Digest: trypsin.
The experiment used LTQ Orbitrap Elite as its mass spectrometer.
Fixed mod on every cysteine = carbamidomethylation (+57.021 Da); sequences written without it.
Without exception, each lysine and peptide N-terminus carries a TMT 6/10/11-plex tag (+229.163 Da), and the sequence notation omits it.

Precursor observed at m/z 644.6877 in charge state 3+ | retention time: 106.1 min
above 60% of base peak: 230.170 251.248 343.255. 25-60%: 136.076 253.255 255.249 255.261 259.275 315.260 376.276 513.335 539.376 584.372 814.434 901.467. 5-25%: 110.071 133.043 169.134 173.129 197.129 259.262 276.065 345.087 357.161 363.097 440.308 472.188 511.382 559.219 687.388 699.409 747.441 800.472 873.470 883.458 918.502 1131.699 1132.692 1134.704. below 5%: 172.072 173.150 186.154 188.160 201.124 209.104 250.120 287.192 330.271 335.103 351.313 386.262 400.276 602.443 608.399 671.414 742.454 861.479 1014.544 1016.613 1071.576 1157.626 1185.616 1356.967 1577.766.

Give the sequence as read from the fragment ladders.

Precursor: m/z 644.6877; charge: 3+; neutral mass: 1931.041 Da.

Series: y; read from: C-terminus; start: water plus a proton (19.018):
y1 376.276: +357.258 = K(+229.16)
y2 513.335: +137.059 = H
y3 584.372: +71.037 = A
y4 747.441: +163.069 = Y
y5 861.479: +114.038 = N
y6 918.502: +57.023 = G
From the last y ion up to MH+: 1013.55 = a gap that this step does not resolve

b series, read from the N-terminus, beginning at a proton (1.007):
b1 343.255: +342.248 = L/I with the terminal +229.16
b2 440.308: +97.053 = P
b3 539.376: +99.068 = V
b4 699.409: +160.033 = C(+57.02)
b5 814.434: +115.025 = D
b6 901.467: +87.033 = S
b7 1014.544: +113.077 = L/I
b8 1071.576: +57.032 = G
b9 1185.616: +114.040 = N

Record: peptide IPVCDSIGNYAHK, matched; mass 1931.034 Da, calculated. Caveat: nothing in these steps tells L from I.

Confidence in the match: 99%
Annotation: 230.170 [intact tag], 343.255 [b_1], 376.276 [y_1], 513.335 [y_2], 539.376 [b_3], 315.260 [a_1], 814.434 [b_5], 901.467 [b_6], 136.076 [imm. Y], 584.372 [y_3], 110.071 [imm. H], 918.502 [y_6], 133.043 [imm. C(cam)], 883.458 [b_6-H2O], 169.134 [internal PV-CO], 276.065 [internal CD], 197.129 [internal PV], 511.382 [a_3], 873.470 [a_6], 472.188 [internal PVCD], 747.441 [y_4], 440.308 [b_2], 345.087 [internal CDS-H2O], 363.097 [internal CDS], 699.409 [b_4], 559.219 [internal PVCDS], 357.161 [internal PVC], 173.129 [internal SI-CO], 172.072 [internal GN], 1185.616 [b_9], 1014.544 [b_7], 209.104 [internal AH], 1071.576 [b_8], 201.124 [internal SI], 861.479 [y_5], 1157.626 [a_9], 671.414 [a_4]